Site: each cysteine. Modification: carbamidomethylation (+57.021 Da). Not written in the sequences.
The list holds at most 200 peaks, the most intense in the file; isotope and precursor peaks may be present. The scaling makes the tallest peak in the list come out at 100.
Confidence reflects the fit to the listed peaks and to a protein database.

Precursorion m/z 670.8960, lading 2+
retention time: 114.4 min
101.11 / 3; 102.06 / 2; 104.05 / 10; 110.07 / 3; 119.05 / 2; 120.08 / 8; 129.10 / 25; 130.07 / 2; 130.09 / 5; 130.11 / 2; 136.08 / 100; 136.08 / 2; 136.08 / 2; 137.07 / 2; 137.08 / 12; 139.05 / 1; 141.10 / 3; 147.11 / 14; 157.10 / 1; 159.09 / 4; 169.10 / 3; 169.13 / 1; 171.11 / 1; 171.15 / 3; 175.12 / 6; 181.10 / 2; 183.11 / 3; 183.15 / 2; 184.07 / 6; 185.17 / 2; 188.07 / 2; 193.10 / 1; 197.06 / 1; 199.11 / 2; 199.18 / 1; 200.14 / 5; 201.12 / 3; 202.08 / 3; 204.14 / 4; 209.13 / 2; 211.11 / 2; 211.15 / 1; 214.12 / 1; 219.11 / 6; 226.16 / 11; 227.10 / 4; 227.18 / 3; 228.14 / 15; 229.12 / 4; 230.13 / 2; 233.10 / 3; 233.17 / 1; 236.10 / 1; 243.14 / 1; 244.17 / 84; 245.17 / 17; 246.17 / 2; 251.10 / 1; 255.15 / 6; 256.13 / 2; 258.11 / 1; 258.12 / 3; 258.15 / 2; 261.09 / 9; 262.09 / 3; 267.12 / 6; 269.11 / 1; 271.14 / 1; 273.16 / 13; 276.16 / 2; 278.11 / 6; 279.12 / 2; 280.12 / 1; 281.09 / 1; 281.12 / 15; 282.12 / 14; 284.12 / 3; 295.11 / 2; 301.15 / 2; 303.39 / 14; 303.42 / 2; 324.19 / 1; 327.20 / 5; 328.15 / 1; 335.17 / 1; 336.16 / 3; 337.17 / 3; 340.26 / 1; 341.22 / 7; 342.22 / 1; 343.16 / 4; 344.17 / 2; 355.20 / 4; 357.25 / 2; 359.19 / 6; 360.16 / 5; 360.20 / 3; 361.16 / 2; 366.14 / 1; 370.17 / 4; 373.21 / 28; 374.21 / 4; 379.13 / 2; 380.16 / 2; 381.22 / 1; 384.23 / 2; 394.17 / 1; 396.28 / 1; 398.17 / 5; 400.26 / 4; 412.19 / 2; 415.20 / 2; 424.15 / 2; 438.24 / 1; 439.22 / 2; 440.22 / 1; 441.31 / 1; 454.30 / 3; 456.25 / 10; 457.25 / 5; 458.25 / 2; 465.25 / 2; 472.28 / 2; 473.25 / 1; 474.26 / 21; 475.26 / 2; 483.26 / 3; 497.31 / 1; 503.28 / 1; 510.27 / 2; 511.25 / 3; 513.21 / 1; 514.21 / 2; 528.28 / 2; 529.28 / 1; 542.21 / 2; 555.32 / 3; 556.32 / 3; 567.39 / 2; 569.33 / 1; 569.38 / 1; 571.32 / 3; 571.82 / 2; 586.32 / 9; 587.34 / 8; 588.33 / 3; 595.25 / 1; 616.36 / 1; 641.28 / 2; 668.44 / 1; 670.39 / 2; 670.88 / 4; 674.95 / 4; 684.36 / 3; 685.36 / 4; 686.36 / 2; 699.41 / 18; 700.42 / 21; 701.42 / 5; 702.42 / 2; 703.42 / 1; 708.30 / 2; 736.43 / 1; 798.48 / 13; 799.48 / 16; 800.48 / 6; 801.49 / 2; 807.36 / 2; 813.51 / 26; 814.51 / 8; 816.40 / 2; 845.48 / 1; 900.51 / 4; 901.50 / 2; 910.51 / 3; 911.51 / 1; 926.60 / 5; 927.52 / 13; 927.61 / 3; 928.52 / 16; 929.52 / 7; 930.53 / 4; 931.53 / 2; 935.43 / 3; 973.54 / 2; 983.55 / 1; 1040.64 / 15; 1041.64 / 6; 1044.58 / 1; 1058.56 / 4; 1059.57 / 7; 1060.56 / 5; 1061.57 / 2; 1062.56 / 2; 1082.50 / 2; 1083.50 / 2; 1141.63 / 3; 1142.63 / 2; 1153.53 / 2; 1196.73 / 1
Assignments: {"101.11": "imm K", "102.06": "imm E", "129.10": "y1-H2O", "130.09": "y1-NH3", "130.11": "y1-H2O M+1", "147.11": "y1", "184.07": "b3-H2O", "202.08": "b3", "258.15": "y2-H2O", "271.14": "int. GVN", "273.16": "a4", "276.16": "y2", "301.15": "b4", "327.20": "int. VNI", "328.15": "int. TPE", "340.26": "int. ILL", "341.22": "int. NIL", "342.22": "int. NIL M+1", "355.20": "y3-H2O", "373.21": "y3", "374.21": "y3 M+1", "384.23": "int. GVNI", "398.17": "b5-NH3", "415.20": "b5", "441.31": "int. LLIT", "454.30": "int. NILL", "456.25": "y4-H2O", "457.25": "y4-H2O M+1", "458.25": "y4-H2O M+2", "474.26": "y4", "475.26": "y4 M+1", "510.27": "b6-H2O", "511.25": "b6-NH3", "528.28": "b6", "529.28": "b6 M+1", "569.33": "y5-H2O", "736.43": "b8-H2O", "813.51": "y7", "814.51": "y7 M+1", "926.60": "y8", "927.61": "y8 M+1", "1040.64": "y9", "1041.64": "y9 M+1", "1196.73": "y11"}
Match: GSGVNILLITPEK (confidence 99%)
Mods: none | Elemental formula: C60H105N15O19 | Error: +4.7 ppm | Explained intensity: 26% | Backbone bonds with an ion: 9 of 12 | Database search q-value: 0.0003 | Organism: Drosophila melanogaster | Measured neutral mass: 1339.777 Da | Order not fixed by the main ion series: G1-S2

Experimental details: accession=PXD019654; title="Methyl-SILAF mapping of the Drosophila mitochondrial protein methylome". The origin of the sample is Drosophila melanogaster. The proteins had been digested by trypsin. Note that fragmentation was by HCD.